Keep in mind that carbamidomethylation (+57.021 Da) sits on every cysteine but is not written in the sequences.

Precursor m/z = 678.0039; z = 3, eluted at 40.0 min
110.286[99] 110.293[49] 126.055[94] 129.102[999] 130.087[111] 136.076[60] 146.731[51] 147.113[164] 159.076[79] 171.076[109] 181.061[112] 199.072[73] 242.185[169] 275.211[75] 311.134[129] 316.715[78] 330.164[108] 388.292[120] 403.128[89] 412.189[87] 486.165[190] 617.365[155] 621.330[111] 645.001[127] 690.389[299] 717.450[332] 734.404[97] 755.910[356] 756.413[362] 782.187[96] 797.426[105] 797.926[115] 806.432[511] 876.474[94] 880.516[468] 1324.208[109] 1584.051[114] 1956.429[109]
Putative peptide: ESGM[Oxidation]TMEELKYSLELKK
Assignment confidence: near certain
Modifications: oxidation on M4 | Monoisotopic mass: 2030.9904 Da | Explained intensity: 71% | Bond coverage: 8 of 16 | Protein match: C4b-binding protein beta chain (C4BPB, P20851) | Residues: 228-244 | Protein's organism: Homo sapiens
Peak labels: [(129.102, "y1-H2O"), (806.432, "y13^2"), (880.516, "y7"), (756.413, "y12^2 isotope"), (755.910, "y12^2"), (717.450, "y6"), (690.389, "y11^2"), (242.185, "int LK"), (147.113, "y1"), (617.365, "y10-NH3^2"), (388.292, "y3"), (797.926, "y13-NH3^2"), (130.087, "y1-NH3"), (330.164, "int SLE"), (797.426, "y13-H2O^2"), (403.128, "b4-H2O"), (275.211, "y2"), (199.072, "b2-H2O"), (136.076, "imm Y")]

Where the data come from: The sample material stems from Homo sapiens. Digested with trypsin. Fragmentation was done with HCD.